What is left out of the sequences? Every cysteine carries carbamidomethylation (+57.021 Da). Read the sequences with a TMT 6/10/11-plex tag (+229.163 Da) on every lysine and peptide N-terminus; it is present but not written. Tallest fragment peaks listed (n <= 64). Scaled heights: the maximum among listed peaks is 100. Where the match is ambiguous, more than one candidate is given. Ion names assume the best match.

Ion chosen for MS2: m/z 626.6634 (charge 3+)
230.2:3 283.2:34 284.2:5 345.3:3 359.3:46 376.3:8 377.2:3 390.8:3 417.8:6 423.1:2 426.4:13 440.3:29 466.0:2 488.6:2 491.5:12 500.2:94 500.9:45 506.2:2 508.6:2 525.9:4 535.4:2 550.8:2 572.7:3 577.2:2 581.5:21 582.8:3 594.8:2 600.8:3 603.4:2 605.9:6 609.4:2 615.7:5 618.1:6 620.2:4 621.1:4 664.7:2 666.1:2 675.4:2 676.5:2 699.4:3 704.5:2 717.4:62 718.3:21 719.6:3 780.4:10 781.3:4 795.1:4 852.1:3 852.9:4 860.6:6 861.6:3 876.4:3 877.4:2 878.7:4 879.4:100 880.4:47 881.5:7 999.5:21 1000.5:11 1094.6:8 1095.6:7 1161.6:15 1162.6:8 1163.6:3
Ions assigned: y1 at 376.3, y4 at 717.4, y4²⁺ at 359.3, y7 at 999.5, y7²⁺ at 500.2, b2 at 506.2, b4 at 780.4, b5 at 879.4, b5²⁺ at 440.3, b8 at 1161.6, b8²⁺ at 581.5, y4-H2O at 699.4, y1 13C at 377.2, y4 13C at 718.3, b4 13C at 781.3, b5 13C at 880.4, y7 13C at 1000.5, b8 13C at 1162.6
Leading candidate: YLCNVPGQPEDK (confidence 99%)
Modifications: only the fixed ones
Formula: C77[13C]8H134N18[15N]2O25S
Precursor error: -4.0 ppm
Matched intensity: 67%
Bond coverage: 5 of 11
Precursor neutral mass: 1876.968 Da

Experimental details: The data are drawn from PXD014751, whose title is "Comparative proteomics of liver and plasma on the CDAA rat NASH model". Origin (species): Rattus norvegicus. Sample details: strain: Han Wistar (RjHan:WI); time: 12 weeks on diet; diet: CDAA and CSAA animals mixed in one TMT plex. Enzyme: trypsin. Acquired on Orbitrap Fusion Lumos with CID. Expect fragment mass errors of up to 0.5 m/z.